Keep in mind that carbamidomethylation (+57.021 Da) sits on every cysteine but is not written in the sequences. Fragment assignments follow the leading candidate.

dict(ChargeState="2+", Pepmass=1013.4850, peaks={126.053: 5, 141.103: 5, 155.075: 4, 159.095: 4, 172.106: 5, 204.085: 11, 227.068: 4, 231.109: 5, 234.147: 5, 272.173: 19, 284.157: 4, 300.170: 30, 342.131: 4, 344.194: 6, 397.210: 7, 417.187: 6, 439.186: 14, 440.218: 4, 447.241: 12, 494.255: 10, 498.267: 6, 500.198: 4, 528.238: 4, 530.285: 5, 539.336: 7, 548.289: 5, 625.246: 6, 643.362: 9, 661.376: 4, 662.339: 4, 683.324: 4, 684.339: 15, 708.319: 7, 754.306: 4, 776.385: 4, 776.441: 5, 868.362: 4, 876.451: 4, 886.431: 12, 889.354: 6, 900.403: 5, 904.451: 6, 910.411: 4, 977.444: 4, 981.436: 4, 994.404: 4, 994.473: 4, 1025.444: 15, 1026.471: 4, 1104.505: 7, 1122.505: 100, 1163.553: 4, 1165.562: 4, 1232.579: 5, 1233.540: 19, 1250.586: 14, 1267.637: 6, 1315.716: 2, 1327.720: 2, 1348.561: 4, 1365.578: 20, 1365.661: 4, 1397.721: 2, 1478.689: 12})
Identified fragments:
* 234.15 = y2 +SK
* 397.21 = y3 +Y
* 684.34 = y5 +WT
* 1025.44 = y8 +PED
* 1122.51 = y9 +P
* 1250.59 = y10 +Q
* 1365.58 = y11 +D
* 1478.69 = y12 +L
* 300.17 = b2 +LW
* 447.24 = b3 +F
* 548.29 = b4 +T
* 661.38 = b5 +L
* 776.39 = b6 +D
* 904.45 = b7 +Q
* 910.41 = y7-H2O
* 1104.51 = y9-H2O
* 1232.58 = y10-H2O
* 1233.54 = y10-NH3
* 1348.56 = y11-NH3
* 530.29 = b4-H2O
* 643.36 = b5-H2O
* 886.43 = b7-H2O
* 272.17 = a2
* 342.13 = internal-PED
* 439.19 = internal-PPED
* 159.10 = imm. W
Call: LWFTLDQPPEDWTYSK
Posterior probability: 99%
Elemental formula: C97H132N20O28; Mass error: +1.7 ppm; Explained intensity: 67%; Cleavages seen: 10 of 15; Observed mass: 2024.955 Da; Residues whose order the peaks leave open: L1-W2, P9-D11, W12-T13, S15-K16

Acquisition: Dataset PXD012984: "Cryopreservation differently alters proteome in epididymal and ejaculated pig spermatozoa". The sample comes from Sus scrofa domesticus. The protease used was trypsin. Instrument used: TripleTOF 5600.